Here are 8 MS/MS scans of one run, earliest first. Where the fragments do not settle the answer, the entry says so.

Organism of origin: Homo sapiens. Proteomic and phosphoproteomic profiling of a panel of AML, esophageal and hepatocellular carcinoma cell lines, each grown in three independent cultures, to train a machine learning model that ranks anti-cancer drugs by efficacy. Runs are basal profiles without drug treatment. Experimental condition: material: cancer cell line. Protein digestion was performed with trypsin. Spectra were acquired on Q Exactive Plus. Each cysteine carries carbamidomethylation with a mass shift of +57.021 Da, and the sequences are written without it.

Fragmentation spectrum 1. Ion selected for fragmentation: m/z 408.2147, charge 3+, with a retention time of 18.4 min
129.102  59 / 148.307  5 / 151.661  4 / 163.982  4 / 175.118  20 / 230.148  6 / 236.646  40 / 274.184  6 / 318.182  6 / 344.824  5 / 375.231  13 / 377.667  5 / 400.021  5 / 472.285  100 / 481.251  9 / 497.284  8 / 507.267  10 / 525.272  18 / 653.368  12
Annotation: y4 = 472.285, y4++ = 236.646, y1 = 175.118, b5-H3PO4 = 525.272, y3 = 375.231, b6-H3PO4 = 653.368, internal-TK = 230.148, y2 = 274.184
Possible sequences:
#1 RT(+79.97)PSTKPTVR | 0.55
#2 RTPS(+79.97)TKPTVR | 0.30
#3 RTPST(+79.97)KPTVR | 0.15
These differ only in where the modification sits.
Precursor neutral mass: 1221.622 Da

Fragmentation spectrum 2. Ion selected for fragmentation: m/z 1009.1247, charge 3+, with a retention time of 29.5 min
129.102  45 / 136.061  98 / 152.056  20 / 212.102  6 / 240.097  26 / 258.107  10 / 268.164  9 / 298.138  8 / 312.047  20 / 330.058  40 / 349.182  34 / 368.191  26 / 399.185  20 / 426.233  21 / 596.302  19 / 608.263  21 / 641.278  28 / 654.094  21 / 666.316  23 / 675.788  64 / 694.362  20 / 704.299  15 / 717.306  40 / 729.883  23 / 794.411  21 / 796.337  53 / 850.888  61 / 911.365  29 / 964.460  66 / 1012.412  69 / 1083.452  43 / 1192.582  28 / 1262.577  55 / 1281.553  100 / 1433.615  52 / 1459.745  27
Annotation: y13 = 1281.553, y10 = 1012.412, y14-H2O++ = 675.788, y8 = 796.337, y11 = 1083.452, y3 = 349.182, y9 = 911.365, y13++ = 641.278, b3-H2O = 368.191, b2-H2O = 240.097, b14-H3PO4++ = 729.883, y6 = 608.263, internal-EKPA = 426.233, b13-H3PO4++ = 694.362, b11-H3PO4++ = 596.302, b2 = 258.107, internal-PVA = 268.164, internal-PAE = 298.138
Possible sequences:
#1 QEKPAEKPAET(+79.97)PVATSPTATDSTSGDSSR | 0.85
#2 QEKPAEKPAETPVATS(+79.97)PTATDSTSGDSSR | 0.05
These differ only in where the modification sits.
Chemical formula: C120H198N35O54P; Calculated mass: 3024.3561 Da; Mass error: -1.3 ppm; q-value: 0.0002; Precursor neutral mass: 3024.352 Da

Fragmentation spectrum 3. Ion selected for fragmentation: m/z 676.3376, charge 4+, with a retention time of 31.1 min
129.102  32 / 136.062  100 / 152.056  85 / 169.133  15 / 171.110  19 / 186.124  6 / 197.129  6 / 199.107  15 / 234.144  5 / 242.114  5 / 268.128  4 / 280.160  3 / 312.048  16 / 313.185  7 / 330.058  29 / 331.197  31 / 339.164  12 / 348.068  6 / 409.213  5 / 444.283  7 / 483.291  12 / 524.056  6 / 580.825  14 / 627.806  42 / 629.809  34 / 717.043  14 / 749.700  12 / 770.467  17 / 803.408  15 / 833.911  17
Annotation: y11++ = 629.809, y1-H2O = 129.102, y3 = 331.197, y15-H3PO4++ = 833.911, y7 = 770.467, a2 = 169.133, y11-H3PO4++ = 580.825, internal-PSLGK = 483.291, y20+++ = 749.700, y3-H2O = 313.185, y4 = 444.283, b2 = 197.129, y2 = 234.144
Possible sequences:
#1 VPTSAPSLGKPNKS(+79.97)PHSS(+79.97)PTKLPSK | 0.50
#2 VPTSAPSLGKPNKS(+79.97)PHS(+79.97)SPTKLPSK | 0.10
#3 VPTSAPS(+79.97)LGKPNKSPHSS(+79.97)PTKLPSK | 0.05
#4 VPTS(+79.97)APSLGKPNKSPHSS(+79.97)PTKLPSK | 0.05
These differ only in where the modification sits.
Precursor neutral mass: 2701.321 Da

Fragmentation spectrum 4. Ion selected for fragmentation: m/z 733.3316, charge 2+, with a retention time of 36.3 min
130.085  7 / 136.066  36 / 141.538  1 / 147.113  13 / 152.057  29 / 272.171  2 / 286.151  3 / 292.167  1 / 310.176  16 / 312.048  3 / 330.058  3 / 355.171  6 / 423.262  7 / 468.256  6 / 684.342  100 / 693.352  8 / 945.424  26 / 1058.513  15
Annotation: precursor-H3PO4++ = 684.342, b9-H3PO4 = 945.424, y2 = 310.176, b10-H3PO4 = 1058.513, y1 = 147.113, y1-NH3 = 130.085, y3 = 423.262, b4-H3PO4 = 468.256, b3-H3PO4 = 355.171, b2 = 286.151, y2-H2O = 292.167
Possible sequences:
#1 RES(+79.97)LSTSSDLYK | 0.85
Chemical formula: C58H97N16O26P; Calculated mass: 1464.6498 Da; Mass error: -0.8 ppm; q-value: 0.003; Precursor neutral mass: 1464.649 Da

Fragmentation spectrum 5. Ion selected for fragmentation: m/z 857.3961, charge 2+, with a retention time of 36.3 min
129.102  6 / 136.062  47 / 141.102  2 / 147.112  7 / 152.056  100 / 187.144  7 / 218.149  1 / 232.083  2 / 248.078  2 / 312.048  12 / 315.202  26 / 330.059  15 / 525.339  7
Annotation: y3 = 315.202, y1 = 147.112, a2 = 187.144, y5 = 525.339, y1-H2O = 129.102, y2 = 218.149
Possible sequences:
#1 TLNAET(+79.97)PKSS(+79.97)PLPAK | 0.40
#2 TLNAETPKS(+79.97)S(+79.97)PLPAK | 0.15
#3 T(+79.97)LNAETPKSS(+79.97)PLPAK | 0.15
#4 TLNAET(+79.97)PKS(+79.97)SPLPAK | 0.10
These differ only in where the modification sits.
Precursor neutral mass: 1712.778 Da

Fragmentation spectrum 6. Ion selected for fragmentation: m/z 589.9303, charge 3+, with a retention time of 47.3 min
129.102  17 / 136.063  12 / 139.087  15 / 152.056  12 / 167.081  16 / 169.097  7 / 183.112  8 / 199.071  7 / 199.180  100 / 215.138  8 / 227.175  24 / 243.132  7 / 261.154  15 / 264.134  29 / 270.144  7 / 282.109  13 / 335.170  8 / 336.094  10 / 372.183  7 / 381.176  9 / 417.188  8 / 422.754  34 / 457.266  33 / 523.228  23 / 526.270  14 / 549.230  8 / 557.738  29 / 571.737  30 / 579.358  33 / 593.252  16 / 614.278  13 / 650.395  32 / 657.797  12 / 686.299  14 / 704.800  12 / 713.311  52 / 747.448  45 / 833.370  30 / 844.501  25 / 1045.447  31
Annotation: a2 = 199.180, y8 = 1045.447, y6 = 833.370, y9-H3PO4++ = 557.738, b2 = 227.175, y8++ = 523.228, y1-H2O = 129.102, y2 = 261.154, y5 = 686.299, y4 = 526.270, y10-H3PO4++ = 614.278, y11-H3PO4++ = 657.797, y6++ = 417.188, y3-NH3 = 372.183
Possible sequences:
#1 LIESLS(+79.97)PDFCHQNK | 0.99
Chemical formula: C73H115N20O27PS; Calculated mass: 1766.7699 Da; Mass error: -0.5 ppm; Precursor neutral mass: 1766.769 Da

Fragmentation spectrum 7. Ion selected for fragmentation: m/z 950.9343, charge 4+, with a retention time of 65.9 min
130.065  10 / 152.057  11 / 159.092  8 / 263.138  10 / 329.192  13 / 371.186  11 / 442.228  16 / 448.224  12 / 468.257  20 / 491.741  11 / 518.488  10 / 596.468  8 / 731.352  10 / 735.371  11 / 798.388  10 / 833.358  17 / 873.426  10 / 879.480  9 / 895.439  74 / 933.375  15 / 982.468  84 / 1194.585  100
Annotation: y9 = 982.468, y8 = 895.439, b4-H3PO4 = 468.257, b7-H3PO4 = 833.358, y3 = 329.192, y8++ = 448.224, y9++ = 491.741, y6++ = 371.186, y7 = 798.388, Imm-W = 159.092
Possible sequences:
#1 RES(+79.97)LPTS(+79.97)PPWTPGASRPPSSLDGWVSPGPWEPGR | 0.35
#2 RES(+79.97)LPT(+79.97)SPPWTPGASRPPSSLDGWVSPGPWEPGR | 0.05
#3 RES(+79.97)LPTSPPWT(+79.97)PGASRPPSSLDGWVSPGPWEPGR | 0.05
These differ only in where the modification sits.
Precursor neutral mass: 3799.708 Da

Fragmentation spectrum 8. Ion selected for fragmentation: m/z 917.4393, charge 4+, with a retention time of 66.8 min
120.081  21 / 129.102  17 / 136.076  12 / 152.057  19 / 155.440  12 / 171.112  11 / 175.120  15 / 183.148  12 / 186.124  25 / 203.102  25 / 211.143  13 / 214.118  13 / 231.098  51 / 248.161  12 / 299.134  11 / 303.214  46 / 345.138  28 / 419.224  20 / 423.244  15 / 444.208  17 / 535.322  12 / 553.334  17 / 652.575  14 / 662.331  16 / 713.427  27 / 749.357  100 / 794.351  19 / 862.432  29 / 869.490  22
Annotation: b2 = 231.098, y2 = 303.214, y7-H2O = 862.432, b3 = 345.138, y6 = 713.427, a2 = 203.102, internal-NV-CO = 186.124, y8-H3PO4 = 869.490, Imm-F = 120.081, b4 = 444.208, y1 = 175.120, internal-NV = 214.118, internal-PL = 211.143, internal-PL-CO = 183.148, Imm-Y = 136.076
Possible sequences:
#1 TENVFVDEPLIHATTYIPLMDNADSS(+79.97)PVVDKR | 0.50
#2 TENVFVDEPLIHATTYIPLMDNADS(+79.97)SPVVDKR | 0.10
These differ only in where the modification sits.
Precursor neutral mass: 3665.728 Da